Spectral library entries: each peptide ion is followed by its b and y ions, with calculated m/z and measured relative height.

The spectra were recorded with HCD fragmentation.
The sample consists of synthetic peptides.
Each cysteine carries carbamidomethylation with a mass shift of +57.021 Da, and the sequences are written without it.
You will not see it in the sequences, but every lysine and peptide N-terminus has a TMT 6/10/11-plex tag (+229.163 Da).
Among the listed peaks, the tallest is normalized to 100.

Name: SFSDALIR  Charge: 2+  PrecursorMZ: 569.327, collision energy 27
(472.324 100.0%) <y4+>
(666.330 90.0%) <b4+>
(175.119 50.0%) <y1+>
(850.451 30.0%) <b6+>
(737.367 20.0%) <b5+>
(963.535 20.0%) <b7+>

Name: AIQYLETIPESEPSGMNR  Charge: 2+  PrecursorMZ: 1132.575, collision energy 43
(301.207 100.0%) <b1+>
(542.350 75.0%) <b3+>
(661.309 58.0%) <y6+>
(414.291 52.0%) <b2+>
(705.413 34.0%) <b4+>
(175.119 21.0%) <y1+>
(818.497 20.0%) <b5+>
(947.540 20.0%) <b6+>
(1103.479 19.0%) <y10+>
(877.383 13.0%) <y8+>
(1048.588 13.0%) <b7+>
(477.224 7.0%) <y4+>
(289.162 5.0%) <y2+>
(1317.610 5.0%) <y12+>
(1387.767 4.0%) <b10+>

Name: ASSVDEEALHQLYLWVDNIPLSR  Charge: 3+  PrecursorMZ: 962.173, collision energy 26
(755.391 100.0%) <b12++>
(698.849 95.0%) <b11++>
(836.923 84.0%) <b13++>
(893.465 76.0%) <b14++>
(472.288 68.0%) <y4+>
(1099.589 42.0%) <y9+>
(634.820 40.0%) <b10++>
(913.510 31.0%) <y8+>
(1207.115 25.0%) <b19++>
(814.442 23.0%) <y7+>
(877.473 22.0%) <y14++>
(986.504 22.0%) <b15++>
(1131.573 22.0%) <b9+>
(1212.674 21.0%) <y10+>
(1036.039 19.0%) <b16++>
(1375.737 19.0%) <y11+>
(1093.552 14.0%) <b17++>
(689.367 13.0%) <b5+>
(1018.489 11.0%) <b8+>
(1488.821 10.0%) <y12+>
(947.452 9.0%) <b7+>
(1150.573 9.0%) <b18++>
(175.119 5.0%) <y1+>
(585.372 5.0%) <y5+>
(818.409 5.0%) <b6+>
(969.533 5.0%) <y16++>
(1616.880 5.0%) <y13+>
(262.151 4.0%) <y2+>
(934.015 4.0%) <y15++>
(1098.576 4.0%) <y18++>

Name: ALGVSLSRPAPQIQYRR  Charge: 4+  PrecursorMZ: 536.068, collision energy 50
(471.313 100.0%) <b3+>
(175.119 76.0%) <y1+>
(301.207 55.0%) <b1+>
(414.291 35.0%) <b2+>
(570.381 34.0%) <b4+>
(657.413 27.0%) <b5+>
(480.772 16.0%) <y7++>
(591.364 15.0%) <b10++>
(507.319 12.0%) <b8++>
(786.442 9.0%) <y13++>
(555.845 8.0%) <b9++>
(564.817 8.0%) <y9++>
(516.291 5.0%) <y8++>
(857.529 4.0%) <b7+>
(494.283 3.0%) <y3+>
(622.342 3.0%) <y4+>
(703.919 3.0%) <b12++>
(735.426 3.0%) <y5+>
(770.497 3.0%) <b6+>
(960.537 3.0%) <y7+>
(311.675 2.0%) <y4++>
(331.220 2.0%) <y2+>
(368.217 2.0%) <y5++>
(864.487 2.0%) <y15++>
(1128.627 2.0%) <y9+>
(247.645 1.0%) <y3++>
(432.246 1.0%) <y6++>
(639.890 1.0%) <b11++>
(863.485 1.0%) <y6+>

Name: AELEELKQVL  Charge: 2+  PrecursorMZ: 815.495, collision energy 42
(430.250 100.0%) <b2+>
(801.419 86.0%) <b5+>
(672.377 62.0%) <b4+>
(301.207 52.0%) <b1+>
(636.384 49.0%) <b7++>
(700.414 47.0%) <b8++>
(914.503 38.0%) <b6+>
(543.334 35.0%) <b3+>
(716.487 27.0%) <y4+>
(829.571 12.0%) <y5+>
(231.170 11.0%) <y2+>
(1087.656 10.0%) <y7+>
(958.613 8.0%) <y6+>
(749.948 7.0%) <b9++>
(1200.740 6.0%) <y8+>
(544.332 5.0%) <y7++>
(1329.783 3.0%) <y9+>
(132.102 2.0%) <y1+>

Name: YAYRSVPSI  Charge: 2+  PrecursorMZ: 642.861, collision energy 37
(316.187 100.0%) <y3+>
(392.221 45.0%) <b4++>
(435.737 39.0%) <b5++>
(393.234 33.0%) <b1+>
(464.271 29.0%) <b2+>
(577.314 29.0%) <b8++>
(485.271 27.0%) <b6++>
(892.489 26.0%) <y8+>
(219.134 25.0%) <y2+>
(627.334 22.0%) <b3+>
(533.798 13.0%) <b7++>
(821.452 8.0%) <y7+>
(969.536 8.0%) <b6+>
(870.467 6.0%) <b5+>
(783.435 5.0%) <b4+>
(132.102 4.0%) <y1+>
(658.388 4.0%) <y6+>
(415.255 2.0%) <y4+>